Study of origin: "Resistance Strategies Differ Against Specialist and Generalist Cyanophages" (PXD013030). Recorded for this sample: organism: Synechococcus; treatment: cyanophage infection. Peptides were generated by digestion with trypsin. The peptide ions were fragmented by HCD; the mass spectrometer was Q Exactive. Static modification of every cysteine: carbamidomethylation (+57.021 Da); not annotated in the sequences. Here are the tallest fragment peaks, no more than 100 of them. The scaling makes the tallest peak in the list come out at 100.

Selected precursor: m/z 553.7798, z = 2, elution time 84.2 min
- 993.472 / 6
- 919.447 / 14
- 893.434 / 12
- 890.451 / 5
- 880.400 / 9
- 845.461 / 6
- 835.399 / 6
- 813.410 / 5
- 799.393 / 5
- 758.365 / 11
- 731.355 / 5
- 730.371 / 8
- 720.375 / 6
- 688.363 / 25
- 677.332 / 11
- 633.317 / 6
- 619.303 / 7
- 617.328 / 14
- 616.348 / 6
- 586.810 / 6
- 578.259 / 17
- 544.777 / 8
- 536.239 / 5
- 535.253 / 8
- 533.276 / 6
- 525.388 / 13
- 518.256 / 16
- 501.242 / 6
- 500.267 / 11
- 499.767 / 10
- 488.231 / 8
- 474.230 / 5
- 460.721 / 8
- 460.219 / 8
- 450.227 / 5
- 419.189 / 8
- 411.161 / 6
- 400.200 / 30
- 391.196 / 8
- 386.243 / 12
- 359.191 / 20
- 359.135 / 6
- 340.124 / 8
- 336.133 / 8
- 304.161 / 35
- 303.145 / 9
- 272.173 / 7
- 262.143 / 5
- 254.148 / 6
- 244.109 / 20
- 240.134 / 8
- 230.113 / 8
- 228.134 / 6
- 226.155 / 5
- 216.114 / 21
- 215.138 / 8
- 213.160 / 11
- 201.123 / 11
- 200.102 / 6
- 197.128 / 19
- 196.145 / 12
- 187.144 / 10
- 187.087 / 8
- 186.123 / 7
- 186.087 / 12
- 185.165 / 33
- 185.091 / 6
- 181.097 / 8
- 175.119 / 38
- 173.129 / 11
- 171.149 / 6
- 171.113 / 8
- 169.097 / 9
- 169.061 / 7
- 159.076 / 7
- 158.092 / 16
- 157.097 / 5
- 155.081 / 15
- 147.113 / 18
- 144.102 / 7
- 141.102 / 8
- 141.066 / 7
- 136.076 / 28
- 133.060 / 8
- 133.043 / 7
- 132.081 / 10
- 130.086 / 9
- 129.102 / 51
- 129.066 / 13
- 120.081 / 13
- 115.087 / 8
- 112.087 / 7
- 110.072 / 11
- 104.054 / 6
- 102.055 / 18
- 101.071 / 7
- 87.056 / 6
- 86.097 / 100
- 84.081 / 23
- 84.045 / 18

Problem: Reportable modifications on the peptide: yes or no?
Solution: Yes. To be listed: oxidation on M4.

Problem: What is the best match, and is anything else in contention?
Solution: LGTM[+15.9949]AVVDER [secure]

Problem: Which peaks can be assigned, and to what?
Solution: 175.119 is y1 +R | 304.161 is y2 +E | 518.256 is y4 +VD | 617.328 is y5 +V | 835.399 is y7 +M[+15.9949]A | 993.472 is y9 +GT | 171.113 is b2 +LG | 419.189 is b4 +TM[+15.9949] | 688.363 is b7 +AVV | 158.092 is y1-NH3 | 460.219 is y8-NH3++ | 488.231 is y9-H2O++ | 254.148 is b3-H2O | 544.777 is parent-H2O++ | 84.045 is E-H2O immonium | 86.097 is L/I immonium | 102.055 is E immonium | 104.054 is M immonium | 112.087 is R-NH3 immonium | 460.721 is y8-NH3++ 13C

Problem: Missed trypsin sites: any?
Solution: It has none.

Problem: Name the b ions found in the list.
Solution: b2, b4 and b7.